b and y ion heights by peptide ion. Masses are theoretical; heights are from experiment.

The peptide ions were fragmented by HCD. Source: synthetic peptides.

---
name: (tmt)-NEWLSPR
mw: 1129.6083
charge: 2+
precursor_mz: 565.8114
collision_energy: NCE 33
mz: [175.119, 272.172, 344.213, 359.204, 472.288, 473.256, 658.367, 659.335, 772.419, 787.410, 859.451, 956.504]
int: [56, 43, 38, 25, 15, 100, 62, 80, 61, 16, 75, 8]
annotation: ["y1", "y2", "b1", "y3", "y4", "b2", "y5", "b3", "b4", "y6", "b5", "b6"]

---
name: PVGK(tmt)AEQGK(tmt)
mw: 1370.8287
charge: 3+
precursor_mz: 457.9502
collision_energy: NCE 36
mz: [197.128, 254.150, 306.208, 376.276, 433.297, 559.850, 561.356, 588.361, 637.895, 690.398, 761.435]
int: [24, 13, 27, 33, 75, 11, 63, 100, 42, 28, 27]
annotation: ["b2", "b3", "b4^2", "y1", "y2", "y6^2", "y3", "y7^2", "y8^2", "y4", "y5"]

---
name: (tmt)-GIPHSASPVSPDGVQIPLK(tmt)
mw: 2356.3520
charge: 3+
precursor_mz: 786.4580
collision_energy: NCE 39
mz: [287.192, 293.710, 317.697, 361.213, 376.276, 396.732, 400.276, 440.248, 488.774, 489.360, 497.328, 538.309, 581.825, 586.413, 634.387, 687.864, 699.497, 716.375, 721.419, 765.909, 792.457, 879.489, 983.645, 1075.610, 1162.642, 1195.725, 1282.757]
int: [3, 5, 10, 13, 38, 7, 24, 17, 4, 9, 4, 6, 7, 100, 8, 4, 14, 9, 8, 2, 10, 17, 3, 6, 5, 4, 2]
annotation: ["b1", "y3^2", "b4^2", "b5^2", "y1", "b6^2", "b2", "b7^2", "b8^2", "y2", "b3", "b9^2", "b10^2", "y3", "b4", "b12^2", "y4", "b13^2", "b5", "b14^2", "b6", "b7", "y7", "b9", "b10", "y9", "y10"]

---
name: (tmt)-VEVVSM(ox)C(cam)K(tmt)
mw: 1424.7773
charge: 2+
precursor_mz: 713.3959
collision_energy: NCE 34
mz: [329.239, 376.276, 458.281, 536.306, 557.350, 656.418, 683.342, 743.450, 770.374, 869.442, 890.485, 968.511, 1097.553]
int: [80, 35, 100, 30, 75, 62, 5, 26, 19, 11, 3, 7, 10]
annotation: ["b1", "y1", "b2", "y2", "b3", "b4", "y3", "b5", "y4", "y5", "b6", "y6", "y7"]

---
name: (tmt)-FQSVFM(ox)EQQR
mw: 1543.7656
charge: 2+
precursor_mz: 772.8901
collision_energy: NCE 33
mz: [175.119, 303.178, 377.239, 431.236, 505.297, 560.279, 592.329, 691.398, 838.466, 854.383, 985.501, 1040.483, 1114.544, 1168.542]
int: [71, 13, 86, 54, 60, 14, 51, 100, 68, 7, 7, 7, 12, 11]
annotation: ["y1", "y2", "b1", "y3", "b2", "y4", "b3", "b4", "b5", "y6", "b6", "y8", "b7", "y9"]

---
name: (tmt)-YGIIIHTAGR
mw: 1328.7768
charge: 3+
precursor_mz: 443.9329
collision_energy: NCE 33
mz: [175.119, 232.140, 271.146, 303.178, 327.688, 384.230, 393.234, 404.225, 450.255, 463.787, 514.311, 541.284, 563.339, 578.340, 654.368, 676.423, 767.452, 789.507, 937.558]
int: [8, 3, 43, 20, 6, 1, 4, 80, 27, 4, 3, 70, 100, 1, 18, 81, 3, 24, 1]
annotation: ["y1", "y2", "y5^2", "y3", "y6^2", "y7^2", "b1", "y4", "b2", "b6^2", "b7^2", "y5", "b3", "b9^2", "y6", "b4", "y7", "b5", "y9"]

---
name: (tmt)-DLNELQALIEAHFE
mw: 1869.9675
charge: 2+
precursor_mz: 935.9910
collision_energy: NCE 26
mz: [432.188, 503.225, 632.267, 788.930, 862.464, 1013.547, 1126.631, 1239.715, 1368.757, 1439.794]
int: [36, 18, 18, 100, 73, 9, 18, 18, 18, 18]
annotation: ["y3", "y4", "y5", "b12^2", "b13^2", "b7", "b8", "b9", "b10", "b11"]

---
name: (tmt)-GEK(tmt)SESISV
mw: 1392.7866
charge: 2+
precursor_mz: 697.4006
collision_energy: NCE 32
mz: [205.118, 287.192, 318.202, 416.234, 430.766, 495.287, 538.803, 595.345, 638.861, 978.567, 989.567, 1076.599, 1189.683]
int: [9, 2, 1, 6, 6, 39, 67, 100, 66, 2, 1, 2, 1]
annotation: ["y2", "b1", "y3", "b2", "b4^2", "b5^2", "b6^2", "b7^2", "b8^2", "y7", "b5", "b6", "b7"]

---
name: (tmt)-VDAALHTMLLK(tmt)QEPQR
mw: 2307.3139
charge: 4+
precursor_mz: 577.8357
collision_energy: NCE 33
mz: [175.119, 329.239, 400.230, 418.745, 444.266, 457.938, 469.269, 507.798, 515.303, 529.273, 534.789, 537.306, 551.337, 564.340, 586.340, 591.331, 620.882, 622.359, 637.038, 657.331, 669.388, 686.403, 699.424, 712.075, 736.926, 805.456]
int: [12, 2, 20, 36, 17, 3, 25, 9, 11, 2, 8, 34, 8, 27, 48, 9, 31, 14, 9, 5, 3, 61, 67, 6, 100, 14]
annotation: ["y1", "b1", "y3", "b6^2", "b2", "y9^3", "b7^2", "y6^2", "b3", "y4", "b8^2", "y11^3", "b11^3", "y7^2", "b4", "b9^2", "y8^2", "y14^3", "b13^3", "y5", "b14^3", "y9^2", "b5", "b15^3", "y10^2", "y11^2"]